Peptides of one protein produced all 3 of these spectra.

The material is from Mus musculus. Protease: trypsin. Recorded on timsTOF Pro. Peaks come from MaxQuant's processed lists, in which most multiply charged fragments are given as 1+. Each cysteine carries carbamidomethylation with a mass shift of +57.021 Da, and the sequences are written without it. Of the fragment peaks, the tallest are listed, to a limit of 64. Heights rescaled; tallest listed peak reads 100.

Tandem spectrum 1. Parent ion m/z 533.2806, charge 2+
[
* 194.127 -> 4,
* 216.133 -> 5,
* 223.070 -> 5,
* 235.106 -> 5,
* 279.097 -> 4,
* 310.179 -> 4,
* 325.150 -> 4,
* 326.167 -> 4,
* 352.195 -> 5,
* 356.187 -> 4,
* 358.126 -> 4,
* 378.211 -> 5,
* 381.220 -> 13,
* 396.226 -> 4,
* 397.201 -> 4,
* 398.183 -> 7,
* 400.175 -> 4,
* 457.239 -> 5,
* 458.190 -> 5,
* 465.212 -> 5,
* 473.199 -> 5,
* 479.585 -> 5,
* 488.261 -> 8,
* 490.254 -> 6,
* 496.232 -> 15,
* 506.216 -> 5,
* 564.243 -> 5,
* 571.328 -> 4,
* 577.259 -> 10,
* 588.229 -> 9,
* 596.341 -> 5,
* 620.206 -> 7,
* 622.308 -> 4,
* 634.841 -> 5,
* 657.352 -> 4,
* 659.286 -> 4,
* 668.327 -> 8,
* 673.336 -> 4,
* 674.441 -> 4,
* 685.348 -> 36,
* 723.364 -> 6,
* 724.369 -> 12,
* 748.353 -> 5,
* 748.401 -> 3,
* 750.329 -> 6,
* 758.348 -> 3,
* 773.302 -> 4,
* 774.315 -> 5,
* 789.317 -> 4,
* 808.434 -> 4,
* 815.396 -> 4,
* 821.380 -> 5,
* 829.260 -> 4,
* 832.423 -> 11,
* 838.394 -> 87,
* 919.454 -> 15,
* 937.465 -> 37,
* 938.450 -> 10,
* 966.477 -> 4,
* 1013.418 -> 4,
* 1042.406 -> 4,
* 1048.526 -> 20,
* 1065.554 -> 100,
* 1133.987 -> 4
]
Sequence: KVDNIDFSK - 99%
Matched peaks: 216.133 y2-H2O | 235.106 FS internal | 326.167 b3-NH3 | 381.220 y3 | 457.239 b4 | 458.190 DNID internal | 496.232 y4 | 657.352 a6 | 668.327 b6-NH3 | 685.348 b6 | 723.364 y6 | 815.396 b7-NH3 | 821.380 y7-NH3 | 832.423 b7 | 838.394 y7 | 919.454 b8 | 937.465 y8 | 1065.554 p

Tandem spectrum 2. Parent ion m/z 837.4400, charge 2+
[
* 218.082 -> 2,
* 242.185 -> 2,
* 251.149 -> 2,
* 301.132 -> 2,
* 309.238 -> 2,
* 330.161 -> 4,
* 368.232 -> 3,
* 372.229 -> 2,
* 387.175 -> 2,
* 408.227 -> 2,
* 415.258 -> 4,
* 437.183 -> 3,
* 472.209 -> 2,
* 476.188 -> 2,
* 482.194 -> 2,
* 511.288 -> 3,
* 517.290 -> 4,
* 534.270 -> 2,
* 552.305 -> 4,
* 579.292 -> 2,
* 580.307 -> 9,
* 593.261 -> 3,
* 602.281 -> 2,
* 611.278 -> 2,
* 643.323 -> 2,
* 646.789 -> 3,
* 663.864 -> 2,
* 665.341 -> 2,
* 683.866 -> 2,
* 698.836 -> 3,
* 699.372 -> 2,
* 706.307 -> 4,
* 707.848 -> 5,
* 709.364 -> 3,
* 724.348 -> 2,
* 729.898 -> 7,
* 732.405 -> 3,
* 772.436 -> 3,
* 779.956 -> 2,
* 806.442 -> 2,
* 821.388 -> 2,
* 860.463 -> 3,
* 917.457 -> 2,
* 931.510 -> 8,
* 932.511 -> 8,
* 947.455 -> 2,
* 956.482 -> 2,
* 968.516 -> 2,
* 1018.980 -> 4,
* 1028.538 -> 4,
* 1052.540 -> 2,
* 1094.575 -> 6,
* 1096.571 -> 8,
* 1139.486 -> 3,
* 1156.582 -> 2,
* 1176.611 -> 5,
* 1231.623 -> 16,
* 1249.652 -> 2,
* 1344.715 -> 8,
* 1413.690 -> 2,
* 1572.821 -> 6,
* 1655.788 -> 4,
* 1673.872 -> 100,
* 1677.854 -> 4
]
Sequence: SEILHYATLEQEIK - 99%
Matched peaks: 242.185 y2-H2O | 330.161 b3 | 517.290 y4 | 579.292 b10^2 | 580.307 b5 | 643.323 b11^2 | 663.864 y11-H2O^2 | 698.836 b12-H2O^2 | 707.848 b12^2 | 860.463 y7 | 931.510 y8 | 932.511 y8 13C | 1028.538 b9 | 1094.575 y9 | 1231.623 y10 | 1344.715 y11 | 1673.872 p

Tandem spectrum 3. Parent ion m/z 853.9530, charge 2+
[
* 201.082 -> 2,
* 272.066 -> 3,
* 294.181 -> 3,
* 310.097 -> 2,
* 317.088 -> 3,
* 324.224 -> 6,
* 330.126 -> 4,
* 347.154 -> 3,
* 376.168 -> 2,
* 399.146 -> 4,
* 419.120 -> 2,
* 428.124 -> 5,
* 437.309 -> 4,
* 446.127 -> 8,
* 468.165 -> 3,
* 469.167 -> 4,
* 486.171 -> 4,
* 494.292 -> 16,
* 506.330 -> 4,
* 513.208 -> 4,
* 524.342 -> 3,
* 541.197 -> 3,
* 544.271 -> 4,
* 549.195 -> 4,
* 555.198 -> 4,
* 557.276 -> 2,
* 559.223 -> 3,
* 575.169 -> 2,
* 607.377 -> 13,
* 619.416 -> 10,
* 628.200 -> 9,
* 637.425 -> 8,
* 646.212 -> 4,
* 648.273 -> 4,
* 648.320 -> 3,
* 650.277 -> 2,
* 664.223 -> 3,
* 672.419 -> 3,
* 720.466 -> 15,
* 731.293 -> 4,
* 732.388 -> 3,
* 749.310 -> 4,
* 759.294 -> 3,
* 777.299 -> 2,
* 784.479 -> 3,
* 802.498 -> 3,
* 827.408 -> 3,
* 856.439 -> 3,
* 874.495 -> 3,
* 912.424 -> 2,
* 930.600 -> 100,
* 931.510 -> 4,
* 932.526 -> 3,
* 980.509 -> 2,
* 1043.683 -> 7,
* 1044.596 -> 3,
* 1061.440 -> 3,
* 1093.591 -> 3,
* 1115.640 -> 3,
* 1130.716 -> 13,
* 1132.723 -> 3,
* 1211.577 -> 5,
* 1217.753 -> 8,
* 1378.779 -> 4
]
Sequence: AEECSSIPILLSLFK - 99%
Matched peaks: 294.181 y2 | 330.126 b3 | 419.120 EEC internal | 437.309 IPIL internal | 494.292 y4 | 524.342 PILLS internal | 607.377 y5 | 637.425 PILLSL internal | 646.212 b6-H2O | 664.223 b6 | 720.466 y6 | 749.310 a7 | 759.294 b7-H2O | 777.299 b7 | 930.600 y8 | 1043.683 y9 | 1130.716 y10 | 1217.753 y11

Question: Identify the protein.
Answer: Dynein axonemal heavy chain 8 (Dnah8, Q91XQ0).